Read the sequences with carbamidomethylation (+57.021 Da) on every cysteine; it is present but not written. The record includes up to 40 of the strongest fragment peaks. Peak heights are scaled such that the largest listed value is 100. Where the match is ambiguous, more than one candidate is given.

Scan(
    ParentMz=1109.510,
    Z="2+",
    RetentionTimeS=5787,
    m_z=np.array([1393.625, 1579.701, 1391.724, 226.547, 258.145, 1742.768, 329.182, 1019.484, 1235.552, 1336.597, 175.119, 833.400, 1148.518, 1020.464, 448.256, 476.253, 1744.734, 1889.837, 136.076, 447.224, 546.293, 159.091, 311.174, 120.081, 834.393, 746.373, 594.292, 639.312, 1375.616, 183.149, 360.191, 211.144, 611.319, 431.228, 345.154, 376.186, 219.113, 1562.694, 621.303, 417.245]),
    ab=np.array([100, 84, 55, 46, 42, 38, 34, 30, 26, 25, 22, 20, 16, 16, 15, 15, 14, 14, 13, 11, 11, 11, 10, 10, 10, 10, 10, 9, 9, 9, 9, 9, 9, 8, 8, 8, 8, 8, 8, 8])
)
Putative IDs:
* SGLAFYWGTSEWSAEEIER: 99%
Modifications: none
Molecular formula: C101H140N24O33
Explained intensity: 74%
Bonds covered: 14 of 18
Species: Fervidobacterium pennivorans
Residues the ladder does not order: S1-L3, A14-E15, I17-E18
Assigned peaks:
120.081: imm(F)
136.076: imm(Y)
159.091: imm(W)
175.119: y1+
219.113: int AF
258.145: b3+
311.174: b4-H2O+
329.182: b4+
345.154: int WGT
417.245: y3+
448.256: a5+
476.253: b5+
546.293: y4+
611.319: a6+
621.303: b6-H2O+
639.312: b6+
746.373: y6+
833.400: y7+
1019.484: y8+
1148.518: y9+
1235.552: y10+
1336.597: y11+
1375.616: y12-H2O+
1393.625: y12+
1579.701: y13+
1742.768: y14+
1889.837: y15+

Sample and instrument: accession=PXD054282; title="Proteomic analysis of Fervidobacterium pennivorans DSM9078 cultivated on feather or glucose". Species: Fervidobacterium pennivorans DSM 9078. Sample conditions: strain: DSM 9078; genome: CP003260. The peptides result from digestion with trypsin. Instrument of acquisition: Orbitrap Exploris 480.